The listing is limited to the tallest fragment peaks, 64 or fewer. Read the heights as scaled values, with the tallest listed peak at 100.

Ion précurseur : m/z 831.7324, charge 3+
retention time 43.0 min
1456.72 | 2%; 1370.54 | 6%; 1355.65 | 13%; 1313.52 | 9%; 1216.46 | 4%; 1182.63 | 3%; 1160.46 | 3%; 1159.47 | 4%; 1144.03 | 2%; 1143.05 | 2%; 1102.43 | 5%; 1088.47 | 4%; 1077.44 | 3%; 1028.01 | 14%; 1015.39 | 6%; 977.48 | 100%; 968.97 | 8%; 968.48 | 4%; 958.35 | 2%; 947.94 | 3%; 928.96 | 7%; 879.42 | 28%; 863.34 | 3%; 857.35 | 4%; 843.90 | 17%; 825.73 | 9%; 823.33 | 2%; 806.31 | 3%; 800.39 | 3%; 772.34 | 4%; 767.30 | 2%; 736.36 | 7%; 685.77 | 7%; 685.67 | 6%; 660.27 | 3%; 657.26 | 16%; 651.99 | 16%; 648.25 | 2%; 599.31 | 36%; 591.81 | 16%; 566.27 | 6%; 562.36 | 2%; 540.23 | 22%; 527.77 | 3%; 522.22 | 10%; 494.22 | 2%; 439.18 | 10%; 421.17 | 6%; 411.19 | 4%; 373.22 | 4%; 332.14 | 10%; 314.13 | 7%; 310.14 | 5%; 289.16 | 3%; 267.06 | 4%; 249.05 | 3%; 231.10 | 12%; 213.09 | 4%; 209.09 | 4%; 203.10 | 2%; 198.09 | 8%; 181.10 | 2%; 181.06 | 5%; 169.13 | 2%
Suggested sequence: (pyro)-QPTETPVASQSSDKPSRDPETPR
Estimated confidence: 0.99
Precursor mass error: -1.0 ppm; Source protein: Cell division cycle-associated protein 3 (CDCA3, Q99618); Protein positions: 157-179; Order not shown by the fragments: Q1-P2, Q10-D13, P15-D18, P19-E20, T21-R23
Interpreted peaks: [(977.48, "y18++"), (599.31, "y5"), (879.42, "y16++"), (540.23, "b5"), (843.90, "y15++"), (591.81, "y10++"), (1028.01, "y19++"), (231.10, "internal TE"), (332.14, "internal TET"), (439.18, "b4"), (522.22, "b5-H2O"), (825.73, "prec-H2O+++"), (968.97, "y18-NH3++"), (736.36, "b7"), (928.96, "y17++"), (314.13, "internal TET-H2O"), (421.17, "b4-H2O"), (310.14, "b3"), (373.22, "y3"), (213.09, "internal DP"), (968.48, "y18-H2O++"), (411.19, "a4"), (209.09, "b2"), (1182.63, "y10"), (947.94, "b18++"), (800.39, "y14++"), (527.77, "y9++"), (181.10, "a2"), (203.10, "internal TE-CO"), (1143.05, "y21++")]

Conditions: The sample analysed here came from Homo sapiens. Experimental condition: strain: NB4; material: cells; medium: RPMI-1640; method: label-free nanoLC-MS/MS, Q Exactive, Top10 HCD. Digestion: trypsin. Fragmentation mode: HCD.